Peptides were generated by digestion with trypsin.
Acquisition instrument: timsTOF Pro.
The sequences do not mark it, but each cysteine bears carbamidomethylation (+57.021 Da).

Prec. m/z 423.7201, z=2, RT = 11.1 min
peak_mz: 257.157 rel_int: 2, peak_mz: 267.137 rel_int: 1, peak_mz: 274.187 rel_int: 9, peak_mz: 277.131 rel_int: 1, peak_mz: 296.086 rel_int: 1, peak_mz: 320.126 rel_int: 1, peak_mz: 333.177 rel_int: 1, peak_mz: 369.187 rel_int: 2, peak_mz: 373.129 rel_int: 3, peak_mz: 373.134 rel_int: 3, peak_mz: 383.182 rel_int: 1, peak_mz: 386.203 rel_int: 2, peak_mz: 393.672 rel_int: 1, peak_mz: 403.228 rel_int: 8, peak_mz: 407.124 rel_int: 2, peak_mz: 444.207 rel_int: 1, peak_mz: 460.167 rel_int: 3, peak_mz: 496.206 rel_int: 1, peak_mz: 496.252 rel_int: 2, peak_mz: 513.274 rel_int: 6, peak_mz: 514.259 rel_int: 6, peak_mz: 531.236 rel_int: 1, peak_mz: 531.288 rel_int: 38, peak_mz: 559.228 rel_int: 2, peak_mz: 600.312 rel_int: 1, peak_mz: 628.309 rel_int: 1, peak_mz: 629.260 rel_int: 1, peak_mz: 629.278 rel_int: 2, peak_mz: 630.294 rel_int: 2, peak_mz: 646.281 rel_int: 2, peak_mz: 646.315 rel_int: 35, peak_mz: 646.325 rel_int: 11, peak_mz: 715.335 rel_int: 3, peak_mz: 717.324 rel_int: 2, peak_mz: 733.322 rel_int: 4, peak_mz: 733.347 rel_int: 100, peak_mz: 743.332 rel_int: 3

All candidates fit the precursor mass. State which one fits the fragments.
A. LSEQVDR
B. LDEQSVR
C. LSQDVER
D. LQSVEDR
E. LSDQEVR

LSDQEVR, option E. Matching the b and y ions to the spectrum gives 2 for A, 2 for B, 4 for C, 1 for D and 6 for E.

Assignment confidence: confident
Peak annotations:
257.157	y(2)-NH3
274.187	y(2)
373.134	internal-DQE
386.203	y(3)-NH3
403.228	y(3)
444.207	b(4)
460.167	internal-SDQE
513.274	y(4)-H2O
514.259	y(4)-NH3
531.288	y(4)
628.309	y(5)-H2O
646.315	y(5)
715.335	y(6)-H2O
733.347	y(6)